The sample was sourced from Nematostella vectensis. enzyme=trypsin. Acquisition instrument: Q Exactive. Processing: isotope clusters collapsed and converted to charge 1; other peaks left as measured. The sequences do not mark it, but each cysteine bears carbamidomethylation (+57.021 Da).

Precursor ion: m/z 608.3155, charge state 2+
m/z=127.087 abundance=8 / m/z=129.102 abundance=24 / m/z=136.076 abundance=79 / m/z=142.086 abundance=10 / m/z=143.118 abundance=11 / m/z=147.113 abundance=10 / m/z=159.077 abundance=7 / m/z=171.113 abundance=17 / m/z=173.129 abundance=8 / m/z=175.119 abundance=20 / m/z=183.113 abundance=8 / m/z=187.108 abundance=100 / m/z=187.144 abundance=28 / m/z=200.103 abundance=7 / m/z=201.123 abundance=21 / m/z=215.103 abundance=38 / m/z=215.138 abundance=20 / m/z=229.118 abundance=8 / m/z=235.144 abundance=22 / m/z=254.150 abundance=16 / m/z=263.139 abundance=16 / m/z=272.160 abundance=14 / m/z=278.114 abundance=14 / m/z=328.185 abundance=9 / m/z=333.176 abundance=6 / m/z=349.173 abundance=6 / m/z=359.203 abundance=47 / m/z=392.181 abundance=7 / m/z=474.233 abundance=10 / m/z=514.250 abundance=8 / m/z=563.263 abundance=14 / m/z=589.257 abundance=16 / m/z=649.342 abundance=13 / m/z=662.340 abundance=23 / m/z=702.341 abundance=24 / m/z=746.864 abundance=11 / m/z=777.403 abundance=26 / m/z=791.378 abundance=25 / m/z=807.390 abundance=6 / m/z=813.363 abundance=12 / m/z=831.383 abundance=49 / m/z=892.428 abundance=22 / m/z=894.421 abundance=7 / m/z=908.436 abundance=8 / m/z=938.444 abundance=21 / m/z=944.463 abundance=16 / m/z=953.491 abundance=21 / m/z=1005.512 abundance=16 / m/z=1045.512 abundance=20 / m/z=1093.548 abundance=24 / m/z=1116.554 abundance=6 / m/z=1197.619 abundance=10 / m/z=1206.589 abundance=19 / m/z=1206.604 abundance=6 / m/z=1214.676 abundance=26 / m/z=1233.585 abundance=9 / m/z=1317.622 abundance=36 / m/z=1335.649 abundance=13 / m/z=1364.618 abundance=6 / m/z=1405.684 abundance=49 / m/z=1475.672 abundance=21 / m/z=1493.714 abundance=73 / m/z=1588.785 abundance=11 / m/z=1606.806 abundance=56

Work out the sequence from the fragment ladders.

For the precursor at m/z 608.3155 in charge state 2+, the neutral mass is 1214.616 Da.

y series, read from the C-terminus, starting from water plus a proton (19.018):
y1 175.119: +156.101 = R
y3 359.203: +184.084 = possibly P + S (order not shown)
y4 474.233: +115.030 = D
y5 589.257: +115.024 = D
y6 702.341: +113.084 = L/I
y7 831.383: +129.042 = E
y8 944.463: +113.080 = L/I
y9 1045.512: +101.049 = T
y10 1116.554: +71.042 = A
From the last y ion to the intact peptide (MH+): 99.07 = V

The b ladder begins at 1.007 (a proton) and is read from the N-terminus:
b2 171.113: +170.106 = possibly A + V, or G + L/I (order not shown)
b3 272.160: +101.047 = T

Putting the steps together: VATLELDD<184.084>R. This is not a full sequence. Leu and Ile weigh the same, so both are written L.

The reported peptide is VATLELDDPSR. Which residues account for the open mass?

The gap of 184.084 is PS, calculated 184.085.
Total: 1214.614 Da calculated, 1214.616 Da from the precursor.

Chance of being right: 0.99
Fragment annotation:
831.383 y7
359.203 y3
702.341 y6
175.119 y1
1045.512 y9
171.113 b2
944.463 y8
589.257 y5
254.150 b3-H2O
272.160 b3
813.363 y7-H2O
143.118 a2
474.233 y4
514.250 y9-H2O^2
1116.554 y10